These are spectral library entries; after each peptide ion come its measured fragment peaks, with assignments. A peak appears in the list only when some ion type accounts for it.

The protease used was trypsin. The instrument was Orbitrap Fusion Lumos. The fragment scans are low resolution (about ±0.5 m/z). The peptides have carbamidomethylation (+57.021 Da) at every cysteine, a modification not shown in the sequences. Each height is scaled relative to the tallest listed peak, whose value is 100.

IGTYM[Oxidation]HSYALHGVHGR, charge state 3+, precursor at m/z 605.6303
369.30 16 y3
515.50 31 y13 3+
525.38 91 y5
548.90 39 y10 2+
599.85 100 parent-H2O 3+
617.50 75 y11 2+
662.38 50 y6
691.10 47 y12 2+
719.52 15 b6
772.63 40 y13 2+
775.48 16 y7
823.18 33 y14 2+
842.62 21 y15-H2O 2+
851.64 90 y15 2+
1009.53 20 y9
1040.49 32 b9
1096.60 26 y10
1153.55 43 b10
Probability: 99%